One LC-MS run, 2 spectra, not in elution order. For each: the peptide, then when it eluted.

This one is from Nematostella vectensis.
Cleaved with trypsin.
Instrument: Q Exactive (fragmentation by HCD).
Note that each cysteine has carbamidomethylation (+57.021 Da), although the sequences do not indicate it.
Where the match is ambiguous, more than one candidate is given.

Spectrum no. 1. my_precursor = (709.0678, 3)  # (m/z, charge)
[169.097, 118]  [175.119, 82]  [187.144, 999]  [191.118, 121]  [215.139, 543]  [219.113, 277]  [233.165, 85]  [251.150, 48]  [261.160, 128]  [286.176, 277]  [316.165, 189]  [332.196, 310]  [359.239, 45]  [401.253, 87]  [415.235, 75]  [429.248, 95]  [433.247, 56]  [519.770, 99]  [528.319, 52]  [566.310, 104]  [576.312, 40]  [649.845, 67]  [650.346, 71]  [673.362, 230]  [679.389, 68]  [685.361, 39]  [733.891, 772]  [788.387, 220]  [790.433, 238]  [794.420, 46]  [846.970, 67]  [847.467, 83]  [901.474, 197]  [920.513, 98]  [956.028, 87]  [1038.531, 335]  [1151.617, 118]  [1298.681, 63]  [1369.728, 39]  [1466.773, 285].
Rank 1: TLAFLLPAFLHIDGQELAR, probability 0.99
Annotated peaks:
[169.097, 118] [int(PA)]  [175.119, 82] [y1]  [187.144, 999] [a2]  [191.118, 121] [int(AF-CO)]  [215.139, 543] [b2]  [219.113, 277] [int(AF)]  [233.165, 85] [int(FL-CO)]  [251.150, 48] [int(LH)]  [261.160, 128] [int(FL)]  [286.176, 277] [b3]  [316.165, 189] [int(PAF)]  [332.196, 310] [int(LAF)]  [359.239, 45] [y3]  [401.253, 87] [unassigned]  [415.235, 75] [b4-H2O]  [429.248, 95] [int(LPAF)]  [433.247, 56] [b4]  [519.770, 99] [y9^2]  [528.319, 52] [b5-H2O]  [566.310, 104] [int(PAFLH)]  [576.312, 40] [y10^2]  [649.845, 67] [y11^2]  [650.346, 71] [y11^2 13C]  [673.362, 230] [y6]  [679.389, 68] [int(PAFLHI)]  [685.361, 39] [y12^2]  [733.891, 772] [y13^2]  [788.387, 220] [y7]  [790.433, 238] [y14^2]  [794.420, 46] [unassigned]  [846.970, 67] [y15^2]  [847.467, 83] [y15^2 13C]  [901.474, 197] [y8]  [920.513, 98] [y16^2]  [956.028, 87] [y17^2]  [1038.531, 335] [y9]  [1151.617, 118] [y10]  [1298.681, 63] [y11]  [1369.728, 39] [y12]  [1466.773, 285] [y13].
Eluted at 137.9 min

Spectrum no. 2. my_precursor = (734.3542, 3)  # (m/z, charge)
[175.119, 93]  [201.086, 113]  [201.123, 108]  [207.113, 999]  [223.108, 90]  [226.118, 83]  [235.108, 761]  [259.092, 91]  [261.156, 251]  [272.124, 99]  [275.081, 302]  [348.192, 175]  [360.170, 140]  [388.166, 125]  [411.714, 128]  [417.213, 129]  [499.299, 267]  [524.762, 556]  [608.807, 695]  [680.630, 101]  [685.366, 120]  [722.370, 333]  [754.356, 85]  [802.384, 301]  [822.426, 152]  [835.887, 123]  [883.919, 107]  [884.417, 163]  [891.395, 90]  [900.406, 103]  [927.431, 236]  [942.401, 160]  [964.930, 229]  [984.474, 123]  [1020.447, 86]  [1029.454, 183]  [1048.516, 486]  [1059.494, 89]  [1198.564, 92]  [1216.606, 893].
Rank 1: SFLSYCGGLPAPEHADNPLR, probability 0.99
Annotated peaks:
[175.119, 93] [y1]  [201.086, 113] [unassigned]  [201.123, 108] [int(LS)]  [207.113, 999] [a2]  [223.108, 90] [unassigned]  [226.118, 83] [unassigned]  [235.108, 761] [b2]  [259.092, 91] [unassigned]  [261.156, 251] [unassigned]  [272.124, 99] [unassigned]  [275.081, 302] [int(CGG)]  [348.192, 175] [b3]  [360.170, 140] [unassigned]  [388.166, 125] [int(CGGL)]  [411.714, 128] [y7^2]  [417.213, 129] [b4-H2O]  [499.299, 267] [y4]  [524.762, 556] [y9^2]  [608.807, 695] [y11^2]  [680.630, 101] [unassigned]  [685.366, 120] [y6]  [722.370, 333] [y14^2]  [754.356, 85] [unassigned]  [802.384, 301] [y15^2]  [822.426, 152] [y7]  [835.887, 123] [unassigned]  [883.919, 107] [y16^2]  [884.417, 163] [y16^2 13C]  [891.395, 90] [unassigned]  [900.406, 103] [unassigned]  [927.431, 236] [y17^2]  [942.401, 160] [unassigned]  [964.930, 229] [unassigned]  [984.474, 123] [unassigned]  [1020.447, 86] [unassigned]  [1029.454, 183] [unassigned]  [1048.516, 486] [y9]  [1059.494, 89] [unassigned]  [1198.564, 92] [unassigned]  [1216.606, 893] [y11].
Eluted at 92.4 min